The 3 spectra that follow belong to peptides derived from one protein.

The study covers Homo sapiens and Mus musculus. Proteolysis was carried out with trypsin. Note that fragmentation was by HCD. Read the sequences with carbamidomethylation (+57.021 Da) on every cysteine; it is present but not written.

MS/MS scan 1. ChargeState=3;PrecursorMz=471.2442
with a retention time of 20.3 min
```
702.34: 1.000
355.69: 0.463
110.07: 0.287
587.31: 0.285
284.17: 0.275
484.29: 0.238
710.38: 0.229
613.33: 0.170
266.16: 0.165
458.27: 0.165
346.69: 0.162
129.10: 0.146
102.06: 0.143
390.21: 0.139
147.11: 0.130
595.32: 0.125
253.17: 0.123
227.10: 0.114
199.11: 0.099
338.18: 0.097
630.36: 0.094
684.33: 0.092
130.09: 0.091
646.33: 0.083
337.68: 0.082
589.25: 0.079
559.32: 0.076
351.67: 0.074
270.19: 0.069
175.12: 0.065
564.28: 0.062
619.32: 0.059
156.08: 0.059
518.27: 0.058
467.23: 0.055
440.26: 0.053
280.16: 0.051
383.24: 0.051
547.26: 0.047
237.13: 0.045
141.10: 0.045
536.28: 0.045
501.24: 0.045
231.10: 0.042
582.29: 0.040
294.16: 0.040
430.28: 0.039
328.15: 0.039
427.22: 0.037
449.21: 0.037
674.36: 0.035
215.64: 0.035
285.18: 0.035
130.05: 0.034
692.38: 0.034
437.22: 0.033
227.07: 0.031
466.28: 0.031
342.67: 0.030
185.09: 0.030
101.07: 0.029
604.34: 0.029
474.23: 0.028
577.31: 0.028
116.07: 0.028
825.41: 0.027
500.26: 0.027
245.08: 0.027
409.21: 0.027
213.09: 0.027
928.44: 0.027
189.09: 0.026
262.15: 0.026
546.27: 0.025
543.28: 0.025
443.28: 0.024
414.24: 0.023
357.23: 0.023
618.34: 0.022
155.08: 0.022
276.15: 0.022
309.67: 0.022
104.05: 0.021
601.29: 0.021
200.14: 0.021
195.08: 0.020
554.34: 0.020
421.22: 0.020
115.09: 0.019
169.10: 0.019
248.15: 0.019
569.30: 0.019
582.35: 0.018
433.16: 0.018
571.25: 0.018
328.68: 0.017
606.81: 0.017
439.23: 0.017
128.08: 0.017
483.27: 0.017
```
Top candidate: IRSTEDPETVHK
Confidence: 99%
Fragment annotation:
- 702.34: b6
- 355.69: y6^2
- 110.07: imm(H)
- 587.31: b5
- 284.17: y2
- 484.29: y4
- 710.38: y6
- 613.33: y5
- 266.16: y2-18
- 458.27: b4
- 346.69: y6-18^2
- 129.10: y1-18
- 102.06: imm(E)
- 147.11: y1
- 595.32: y5-18
- 253.17: b2-17
- 227.10: internal PE
- 199.11: internal PE-28
- 338.18: internal TVH
- 684.33: b6-18
- 130.09: y1-17
- 559.32: a5
- 351.67: b6^2
- 270.19: b2
- 564.28: internal PETVH
- 467.23: internal ETVH
- 440.26: b4-18
- 383.24: y3
- 237.13: internal VH
- 231.10: internal TE
- 294.16: b5^2
- 430.28: a4
- 328.15: internal PET
- 427.22: internal PETV
- 692.38: y6-18
- 227.07: internal ED-18
- 466.28: y4-18
- 342.67: b6-18^2
- 185.09: internal DP-28
- 474.23: internal RSTE
- 825.41: y7
- 245.08: internal ED
- 213.09: internal DP
- 928.44: b8
- 189.09: internal ST
- 569.30: b5-18
- 433.16: internal STED

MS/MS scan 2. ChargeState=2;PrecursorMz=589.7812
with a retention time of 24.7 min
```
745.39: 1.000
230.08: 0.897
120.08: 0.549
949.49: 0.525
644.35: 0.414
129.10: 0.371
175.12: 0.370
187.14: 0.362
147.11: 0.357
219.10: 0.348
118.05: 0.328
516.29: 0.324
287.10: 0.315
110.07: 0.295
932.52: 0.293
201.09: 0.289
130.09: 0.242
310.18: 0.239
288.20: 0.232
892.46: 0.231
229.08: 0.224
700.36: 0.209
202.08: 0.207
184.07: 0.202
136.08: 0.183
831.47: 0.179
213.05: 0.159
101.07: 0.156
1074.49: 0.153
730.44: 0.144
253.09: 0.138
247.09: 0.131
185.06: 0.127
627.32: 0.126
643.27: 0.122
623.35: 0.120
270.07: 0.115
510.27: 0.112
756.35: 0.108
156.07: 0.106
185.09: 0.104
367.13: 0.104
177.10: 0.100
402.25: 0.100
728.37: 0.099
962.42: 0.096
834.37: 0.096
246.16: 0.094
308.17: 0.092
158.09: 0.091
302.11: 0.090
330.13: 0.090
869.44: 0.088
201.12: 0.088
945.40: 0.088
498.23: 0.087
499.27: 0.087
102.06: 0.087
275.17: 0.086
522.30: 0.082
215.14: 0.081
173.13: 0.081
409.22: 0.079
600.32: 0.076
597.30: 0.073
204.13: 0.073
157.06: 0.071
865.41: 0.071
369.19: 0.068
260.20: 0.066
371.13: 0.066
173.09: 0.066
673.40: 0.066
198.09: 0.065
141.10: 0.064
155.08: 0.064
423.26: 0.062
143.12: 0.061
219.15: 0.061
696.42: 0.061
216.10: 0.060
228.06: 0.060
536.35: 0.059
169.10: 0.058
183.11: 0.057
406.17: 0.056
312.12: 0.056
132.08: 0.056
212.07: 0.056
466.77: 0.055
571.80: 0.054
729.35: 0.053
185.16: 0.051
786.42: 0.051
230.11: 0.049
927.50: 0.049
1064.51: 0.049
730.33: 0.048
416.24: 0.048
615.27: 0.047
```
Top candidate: NDGFTQNNLR
Confidence: 99%
Fragment annotation:
- 745.39: y6
- 230.08: b2
- 120.08: imm(F)
- 949.49: y8
- 644.35: y5
- 175.12: y1
- 516.29: y4
- 287.10: b3
- 288.20: y2
- 892.46: y7
- 202.08: a2
- 213.05: b2-17
- 101.07: imm(Q)
- 627.32: y5-17
- 270.07: b3-17
- 402.25: y3
- 728.37: y6-17
- 158.09: y1-17
- 212.07: b2-18
- 1064.51: y9

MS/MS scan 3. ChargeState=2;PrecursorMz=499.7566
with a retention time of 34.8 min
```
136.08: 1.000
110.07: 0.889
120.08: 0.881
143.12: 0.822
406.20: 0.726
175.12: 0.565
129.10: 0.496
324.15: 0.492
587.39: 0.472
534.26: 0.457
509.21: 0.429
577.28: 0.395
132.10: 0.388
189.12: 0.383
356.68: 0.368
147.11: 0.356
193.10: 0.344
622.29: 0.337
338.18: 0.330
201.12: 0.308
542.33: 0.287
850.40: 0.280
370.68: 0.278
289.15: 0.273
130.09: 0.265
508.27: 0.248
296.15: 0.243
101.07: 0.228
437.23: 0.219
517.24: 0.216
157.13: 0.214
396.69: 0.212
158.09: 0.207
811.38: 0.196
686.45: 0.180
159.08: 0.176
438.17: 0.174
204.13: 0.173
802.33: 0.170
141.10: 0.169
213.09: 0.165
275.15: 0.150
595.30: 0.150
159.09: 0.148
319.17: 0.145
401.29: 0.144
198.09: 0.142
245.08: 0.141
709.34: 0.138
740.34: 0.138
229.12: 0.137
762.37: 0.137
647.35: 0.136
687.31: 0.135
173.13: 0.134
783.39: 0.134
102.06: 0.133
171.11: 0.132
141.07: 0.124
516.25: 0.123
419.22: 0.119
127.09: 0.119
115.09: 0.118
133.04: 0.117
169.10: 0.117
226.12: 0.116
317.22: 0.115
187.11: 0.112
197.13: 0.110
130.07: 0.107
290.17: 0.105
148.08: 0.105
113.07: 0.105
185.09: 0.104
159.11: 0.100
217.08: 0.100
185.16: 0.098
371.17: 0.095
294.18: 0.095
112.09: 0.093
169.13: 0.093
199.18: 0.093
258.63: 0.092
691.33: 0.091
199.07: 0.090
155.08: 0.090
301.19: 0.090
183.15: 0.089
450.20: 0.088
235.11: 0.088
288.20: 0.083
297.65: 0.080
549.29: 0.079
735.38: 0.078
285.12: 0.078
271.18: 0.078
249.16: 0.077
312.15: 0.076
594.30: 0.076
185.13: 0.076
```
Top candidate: HWIASNTGI
Confidence: 99%
Fragment annotation:
- 110.07: imm(H)
- 324.15: b2
- 577.28: b5-18
- 132.10: y1
- 189.12: y2
- 289.15: b5-18^2
- 508.27: b4
- 296.15: a2
- 437.23: b3
- 396.69: b7-18^2
- 595.30: b5
- 159.09: imm(W)
- 709.34: b6
- 171.11: y2-18
- 419.22: b3-18
- 691.33: b6-18

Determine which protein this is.
Transmembrane protease serine 11E (Tmprss11e, Q5S248, Mus musculus).

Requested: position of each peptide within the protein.
IRSTEDPETVHK (124-135), NDGFTQNNLR (321-330), HWIASNTGI (415-423).

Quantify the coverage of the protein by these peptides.
Coverage 7% (31/423 residues).